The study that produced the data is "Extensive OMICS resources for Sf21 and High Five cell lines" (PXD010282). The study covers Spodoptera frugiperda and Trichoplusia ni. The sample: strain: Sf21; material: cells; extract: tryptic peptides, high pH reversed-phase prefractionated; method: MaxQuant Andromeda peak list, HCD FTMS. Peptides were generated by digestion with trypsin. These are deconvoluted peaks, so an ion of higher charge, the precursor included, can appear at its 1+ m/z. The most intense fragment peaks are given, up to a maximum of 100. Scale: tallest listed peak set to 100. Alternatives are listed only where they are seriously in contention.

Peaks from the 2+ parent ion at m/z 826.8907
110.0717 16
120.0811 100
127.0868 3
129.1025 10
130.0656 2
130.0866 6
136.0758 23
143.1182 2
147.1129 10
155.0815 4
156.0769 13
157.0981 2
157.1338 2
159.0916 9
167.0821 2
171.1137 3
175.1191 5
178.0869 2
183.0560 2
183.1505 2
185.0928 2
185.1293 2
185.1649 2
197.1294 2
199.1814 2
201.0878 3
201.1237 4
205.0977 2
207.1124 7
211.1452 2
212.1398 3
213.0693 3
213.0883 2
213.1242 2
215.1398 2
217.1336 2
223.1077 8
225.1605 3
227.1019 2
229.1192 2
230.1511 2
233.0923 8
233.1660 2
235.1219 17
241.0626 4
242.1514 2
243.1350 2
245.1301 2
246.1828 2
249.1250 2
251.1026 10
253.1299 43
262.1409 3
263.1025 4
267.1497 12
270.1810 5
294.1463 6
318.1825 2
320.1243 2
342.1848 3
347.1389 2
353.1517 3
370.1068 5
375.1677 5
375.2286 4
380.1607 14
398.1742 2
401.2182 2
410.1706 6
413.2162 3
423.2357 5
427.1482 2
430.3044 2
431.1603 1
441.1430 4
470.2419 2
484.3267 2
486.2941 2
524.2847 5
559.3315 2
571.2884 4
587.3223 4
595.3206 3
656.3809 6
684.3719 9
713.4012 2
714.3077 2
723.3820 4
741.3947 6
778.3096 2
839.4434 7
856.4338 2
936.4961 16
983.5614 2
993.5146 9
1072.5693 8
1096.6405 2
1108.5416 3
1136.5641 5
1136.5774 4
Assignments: 110.07 -> immonium H, 120.08 -> immonium F, 127.09 -> internal GP-CO, 136.08 -> immonium Y, 143.12 -> internal GL-CO, 155.08 -> internal GP, 156.08 -> y1, 171.11 -> internal GL, 183.15 -> internal LP-CO, 211.15 -> internal LP, 217.13 -> internal PF-CO, 223.11 -> a2, 233.09 -> b2-H2O, 245.13 -> internal PF, 251.10 -> b2, 253.13 -> y2, 263.10 -> internal FD, 320.12 -> internal FDG, 380.16 -> b3-H2O, 398.17 -> b3, 410.17 -> internal FFD, 413.22 -> internal PPFA, 423.24 -> y4, 524.28 -> y5, 571.29 -> internal PPFATG, 587.32 -> internal PFATGL, 595.32 -> y6, 839.44 -> y8, 936.50 -> y9, 993.51 -> y10, 1108.54 -> y11
Proposed peptide: YSFFDGPPFATGLPH
Confidence: 99%
Molecular formula: C81H105N17O21; Monoisotopic mass: 1651.7671 Da; Error: -0.1 ppm; Matched intensity: 56%; From protein: Isoleucine--tRNA ligase, cytoplasmic (LOC118274277, A0A2H1W1Y2); Location: 44-58; Order taken from the database: Y1-S2, P8-F9, G12-L13